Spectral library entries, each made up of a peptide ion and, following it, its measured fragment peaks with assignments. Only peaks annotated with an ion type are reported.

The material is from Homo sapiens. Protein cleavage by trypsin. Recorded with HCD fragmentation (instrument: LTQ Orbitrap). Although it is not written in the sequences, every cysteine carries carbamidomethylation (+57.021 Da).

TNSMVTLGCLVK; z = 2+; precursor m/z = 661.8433
147.113;1096 [y1] / 188.103;733 [a2] / 199.071;1078 [b2-NH3] / 216.097;7886 [b2] / 285.119;2299 [b3-H2O] / 303.130;3435 [b3] / 331.143;795 [internal-LGC] / 416.159;1045 [b4-H2O] / 576.316;3898 [y5] / 653.334;814 [precursor-NH3 2+]
689.400;2507 [y6] / 790.447;9999 [y7] / 889.515;6774 [y8] / 1020.555;2408 [y9]
P(correct): 99%

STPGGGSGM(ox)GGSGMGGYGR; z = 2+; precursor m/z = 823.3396
136.075;160 [Imm-Y] / 161.092;183 [a2] / 175.119;128 [y1] / 189.086;288 [b2] / 212.102;177 [internal-PGG] / 232.140;198 [y2] / 269.124;227 [internal-PGGG] / 356.156;180 [internal-PGGGS] / 452.223;197 [y4] / 509.244;447 [y5]
640.282;150 [y6] / 680.770;157 [y16 2+] / 681.269;244 [y16 2+ iso1] / 697.298;3449 [y7] / 720.294;599 [y17-H2O 2+] / 729.296;9999 [y17 2+] / 779.815;154 [y18 2+] / 784.337;244 [y8] / 805.322;168 [b10] / 814.327;226 [precursor-H2O 2+]
841.357;289 [y9] / 898.379;752 [y10] / 1038.436;301 [y12-CH4SO] / 1045.418;207 [y11] / 1102.422;281 [y12] / 1125.465;139 [y13-CH4SO] / 1189.465;198 [y13] / 1246.499;326 [y14] / 1303.505;220 [y15] / 1360.529;282 [y16]
1457.572;328 [y17]
P(correct): 99%

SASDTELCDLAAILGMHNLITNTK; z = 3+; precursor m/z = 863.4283
129.102;2765 [y1-H2O] / 131.081;6854 [a2] / 147.113;3234 [y1] / 159.076;5803 [b2] / 361.137;2884 [b4] / 463.248;4155 [y4] / 677.881;2651 [y12 2+] / 805.461;3724 [y15 2+] / 942.988;9999 [y17 2+] / 999.526;8578 [y18 2+]
1064.065;2960 [y19 2+] / 1071.553;2589 [y9] / 1111.542;2615 [y10-NH3] / 1114.579;3436 [y20 2+] / 1128.584;8889 [y10] / 1172.107;3372 [y21 2+] / 1215.601;4006 [y22 2+] / 1241.656;5882 [y11] / 1354.730;3544 [y12] / 1425.776;2836 [y13]
P(correct): 99%

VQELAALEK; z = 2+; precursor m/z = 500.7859
129.102;5358 [y1-H2O] / 130.086;1835 [y1-NH3] / 147.112;3484 [y1] / 211.107;2525 [b2-NH3] / 228.134;5432 [b2] / 314.172;1778 [internal-ELA] / 389.242;1995 [y3] / 442.251;2500 [y8-H2O 2+] / 460.279;2049 [y4] / 531.317;3757 [y5]
644.403;4066 [y6] / 755.432;1807 [y7-H2O] / 773.445;9999 [y7] / 884.469;2840 [y8-NH3] / 901.508;2067 [y8]
P(correct): 99%

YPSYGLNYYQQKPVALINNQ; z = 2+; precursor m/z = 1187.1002
229.093;3683 [internal-NN] / 233.128;3791 [a2] / 261.121;9078 [b2] / 268.166;3767 [internal-PVA] / 330.144;3150 [b3-H2O] / 348.156;4688 [b3] / 358.136;7799 [y3-NH3] / 375.162;8225 [y3] / 381.249;4725 [internal-PVAL] / 488.246;5484 [y4]
494.333;3131 [internal-PVALI] / 653.328;4803 [a6] / 681.320;5687 [b6] / 778.341;3304 [b7-NH3] / 795.368;7447 [b7] / 868.488;9999 [y8] / 930.439;3156 [a8] / 941.413;3336 [b8-NH3] / 943.477;2847 [b16 2+] / 958.435;5616 [b8]
996.585;5416 [y9] / 1105.561;3723 [y19 2+] / 1114.062;2782 [b19 2+] / 1114.563;4952 [b19 2+ iso1] / 1121.499;4471 [b9] / 1178.588;7420 [precursor-NH3 2+] / 1235.677;3903 [y11-NH3] / 1249.550;3730 [b10] / 1250.556;4306 [b10 iso1] / 1252.699;3124 [y11]
1377.615;4400 [b11] / 1415.770;4945 [y12] / 1505.714;5419 [b12] / 1692.872;4174 [y14] / 1701.838;3007 [b14]
P(correct): 99%